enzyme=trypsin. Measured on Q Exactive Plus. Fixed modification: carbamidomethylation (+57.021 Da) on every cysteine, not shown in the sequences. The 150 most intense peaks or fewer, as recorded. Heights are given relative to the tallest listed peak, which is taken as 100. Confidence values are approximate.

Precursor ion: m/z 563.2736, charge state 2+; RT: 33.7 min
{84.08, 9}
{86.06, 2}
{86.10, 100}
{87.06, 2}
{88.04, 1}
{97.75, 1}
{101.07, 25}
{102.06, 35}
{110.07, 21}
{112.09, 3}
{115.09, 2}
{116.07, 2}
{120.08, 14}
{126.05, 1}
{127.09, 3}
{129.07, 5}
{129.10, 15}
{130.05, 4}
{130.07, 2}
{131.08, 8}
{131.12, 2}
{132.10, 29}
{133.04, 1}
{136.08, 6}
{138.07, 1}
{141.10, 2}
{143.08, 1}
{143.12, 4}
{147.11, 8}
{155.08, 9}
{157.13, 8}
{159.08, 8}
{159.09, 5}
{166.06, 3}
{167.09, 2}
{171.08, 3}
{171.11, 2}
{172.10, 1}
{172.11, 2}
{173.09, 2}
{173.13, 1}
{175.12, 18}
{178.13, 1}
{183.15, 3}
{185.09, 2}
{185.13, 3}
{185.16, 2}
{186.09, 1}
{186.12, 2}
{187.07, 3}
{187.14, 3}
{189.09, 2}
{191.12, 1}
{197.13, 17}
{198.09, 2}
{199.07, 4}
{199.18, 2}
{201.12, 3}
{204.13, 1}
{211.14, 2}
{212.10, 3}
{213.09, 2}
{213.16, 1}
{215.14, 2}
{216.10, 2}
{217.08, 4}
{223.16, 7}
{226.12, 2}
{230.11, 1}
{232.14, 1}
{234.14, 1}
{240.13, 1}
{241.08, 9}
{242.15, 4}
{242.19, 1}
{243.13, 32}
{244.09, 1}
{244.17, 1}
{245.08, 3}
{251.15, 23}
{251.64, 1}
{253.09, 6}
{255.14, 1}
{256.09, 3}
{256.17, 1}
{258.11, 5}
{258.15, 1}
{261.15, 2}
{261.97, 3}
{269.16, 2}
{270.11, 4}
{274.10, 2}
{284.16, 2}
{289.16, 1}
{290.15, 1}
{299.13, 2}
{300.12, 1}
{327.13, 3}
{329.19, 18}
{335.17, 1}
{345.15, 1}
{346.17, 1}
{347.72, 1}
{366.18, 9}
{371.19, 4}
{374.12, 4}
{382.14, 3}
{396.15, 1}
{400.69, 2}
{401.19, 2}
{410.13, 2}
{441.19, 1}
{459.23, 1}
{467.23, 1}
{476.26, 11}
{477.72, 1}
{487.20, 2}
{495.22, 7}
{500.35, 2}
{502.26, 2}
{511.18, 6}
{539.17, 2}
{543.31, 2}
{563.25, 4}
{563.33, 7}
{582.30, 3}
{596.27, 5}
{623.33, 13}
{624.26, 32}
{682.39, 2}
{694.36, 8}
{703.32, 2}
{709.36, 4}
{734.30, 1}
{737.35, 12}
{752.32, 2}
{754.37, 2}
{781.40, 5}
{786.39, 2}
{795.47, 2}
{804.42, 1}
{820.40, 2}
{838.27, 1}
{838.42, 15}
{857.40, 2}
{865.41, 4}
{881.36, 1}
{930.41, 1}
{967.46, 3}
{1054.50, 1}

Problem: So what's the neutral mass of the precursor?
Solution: The calculation (m/z − 1.00728) × 2 returns 1124.533 Da.

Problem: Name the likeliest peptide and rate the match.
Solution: ASEGSAFFPGR
Confidence: 90%

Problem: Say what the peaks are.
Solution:
102.06 immonium E
112.09 immonium R-NH3
120.08 immonium F
131.08 a2
159.08 b2
175.12 y1
232.14 y2
270.11 b3-H2O
327.13 b4-H2O
329.19 y3
459.23 y4-NH3
476.26 y4
623.33 y5
781.40 y7
820.40 y8-H2O
838.42 y8
967.46 y9
1054.50 y10

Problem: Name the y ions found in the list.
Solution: y1, y2, y3, y4, y5, y7, y8, y9 and y10.